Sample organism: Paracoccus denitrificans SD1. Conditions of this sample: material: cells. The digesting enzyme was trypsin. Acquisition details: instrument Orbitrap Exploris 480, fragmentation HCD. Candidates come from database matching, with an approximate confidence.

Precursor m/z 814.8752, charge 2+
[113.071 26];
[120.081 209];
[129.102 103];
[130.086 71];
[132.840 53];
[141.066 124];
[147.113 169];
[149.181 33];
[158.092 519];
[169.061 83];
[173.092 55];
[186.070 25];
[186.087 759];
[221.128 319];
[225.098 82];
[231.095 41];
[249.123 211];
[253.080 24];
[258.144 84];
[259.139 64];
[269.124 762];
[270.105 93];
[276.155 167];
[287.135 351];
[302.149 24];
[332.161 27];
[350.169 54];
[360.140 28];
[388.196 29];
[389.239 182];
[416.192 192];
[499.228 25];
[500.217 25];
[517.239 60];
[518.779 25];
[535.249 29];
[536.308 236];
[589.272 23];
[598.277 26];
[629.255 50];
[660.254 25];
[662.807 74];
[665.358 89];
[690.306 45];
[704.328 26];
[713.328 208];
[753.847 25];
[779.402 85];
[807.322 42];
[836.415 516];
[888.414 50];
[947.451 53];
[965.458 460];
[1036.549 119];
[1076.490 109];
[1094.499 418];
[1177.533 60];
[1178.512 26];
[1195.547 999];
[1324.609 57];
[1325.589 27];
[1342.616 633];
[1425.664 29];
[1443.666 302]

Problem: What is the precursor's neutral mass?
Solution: 1627.736 Da, calculated as (m/z − 1.00728) × 2.

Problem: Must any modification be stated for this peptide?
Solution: None.

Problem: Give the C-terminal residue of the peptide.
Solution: Lysine, K.

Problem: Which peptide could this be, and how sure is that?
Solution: NATFTEEGNEFLEK
Estimated confidence: confident

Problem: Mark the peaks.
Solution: imm(F) 120.081; y1-H2O 129.102; y1-NH3 130.086; y1 147.113; a2 158.092; b2-NH3 169.061; int AT 173.092; b2 186.087; int TF-CO 221.128; int TF 249.123; y2-H2O 258.144; a3 259.139; b3-H2O 269.124; b3-NH3 270.105; y2 276.155; b3 287.135; int TFT-H2O 332.161; int TFT 350.169; int TEE 360.140; y3 389.239; b4-H2O 416.192; b5-H2O 517.239; b5 535.249; y4 536.308; y10-H2O++ 589.272; y10++ 598.277; y11-H2O++ 662.807; y12-H2O++ 713.328; y7 836.415; y8-H2O 947.451; y8 965.458; y9-H2O 1076.490; y9 1094.499; y10-H2O 1177.533; y10-NH3 1178.512; y10 1195.547; y11-H2O 1324.609; y11-NH3 1325.589; y11 1342.616; y12-H2O 1425.664; y12 1443.666

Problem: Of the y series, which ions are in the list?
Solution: y1, y2, y3, y4, y7, y8, y9, y10, y11 and y12.